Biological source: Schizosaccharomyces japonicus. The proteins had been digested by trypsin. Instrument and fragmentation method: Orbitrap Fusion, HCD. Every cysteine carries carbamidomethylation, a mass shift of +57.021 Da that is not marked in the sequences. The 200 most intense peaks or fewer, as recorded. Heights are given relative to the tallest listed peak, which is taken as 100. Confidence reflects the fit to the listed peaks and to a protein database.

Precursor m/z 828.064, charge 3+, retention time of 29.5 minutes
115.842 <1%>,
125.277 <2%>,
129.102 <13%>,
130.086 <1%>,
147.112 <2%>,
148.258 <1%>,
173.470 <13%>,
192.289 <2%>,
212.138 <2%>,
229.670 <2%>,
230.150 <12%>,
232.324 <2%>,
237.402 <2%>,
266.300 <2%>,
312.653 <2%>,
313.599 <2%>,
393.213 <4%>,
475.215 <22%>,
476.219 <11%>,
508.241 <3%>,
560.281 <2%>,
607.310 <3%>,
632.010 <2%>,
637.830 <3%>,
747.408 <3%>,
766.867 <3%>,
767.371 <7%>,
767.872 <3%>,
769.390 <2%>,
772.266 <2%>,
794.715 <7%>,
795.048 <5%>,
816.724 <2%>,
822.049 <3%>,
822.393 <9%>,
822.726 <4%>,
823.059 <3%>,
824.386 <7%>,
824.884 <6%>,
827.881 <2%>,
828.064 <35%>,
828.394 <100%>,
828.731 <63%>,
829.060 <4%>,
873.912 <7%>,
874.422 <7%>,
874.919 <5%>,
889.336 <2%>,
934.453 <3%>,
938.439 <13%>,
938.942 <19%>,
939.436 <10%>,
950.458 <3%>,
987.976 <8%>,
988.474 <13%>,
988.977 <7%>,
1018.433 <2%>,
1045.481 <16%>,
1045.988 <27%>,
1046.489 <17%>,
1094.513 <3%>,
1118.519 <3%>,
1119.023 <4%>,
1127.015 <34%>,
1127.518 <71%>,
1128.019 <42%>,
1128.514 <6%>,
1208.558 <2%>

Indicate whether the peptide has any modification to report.
No, nothing to report.

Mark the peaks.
[(147.112, "y1"), (934.453, "y8"), (637.830, "y11++"), (766.867, "y13++"), (824.386, "y14++"), (873.912, "y15++"), (938.439, "y16++"), (987.976, "y17++"), (1045.481, "y18++"), (1127.015, "y19++"), (230.150, "b2"), (393.213, "b3"), (508.241, "b4"), (607.310, "b5"), (950.458, "b8"), (129.102, "y1-H2O"), (130.086, "y1-NH3"), (1118.519, "y19-NH3++"), (212.138, "b2-H2O"), (822.049, "precursor-H2O+++"), (822.393, "precursor-NH3+++"), (828.064, "precursor+++"), (822.726, "precursor-NH3+++ M+1"), (823.059, "precursor-NH3+++ M+2"), (824.884, "y14++ M+1"), (828.394, "precursor+++ M+1"), (828.731, "precursor+++ M+2"), (829.060, "precursor+++ M+3"), (874.422, "y15++ M+1"), (874.919, "y15++ M+2"), (938.942, "y16++ M+1"), (939.436, "y16++ M+2"), (988.474, "y17++ M+1"), (988.977, "y17++ M+2"), (1045.988, "y18++ M+1"), (1046.489, "y18++ M+2"), (1119.023, "y19-NH3++ M+1"), (1127.518, "y19++ M+1"), (1128.019, "y19++ M+2"), (1128.514, "y19++ M+3")]

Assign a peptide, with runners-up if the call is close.
#1 TKYDVEVDEESPRPGQQTFEK | 0.99

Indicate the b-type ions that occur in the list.
b2, b3, b4, b5 and b8.

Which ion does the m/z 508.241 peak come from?
What appears at m/z 508.241 is b4, namely the first 4 residues (TKYD), charge 1+.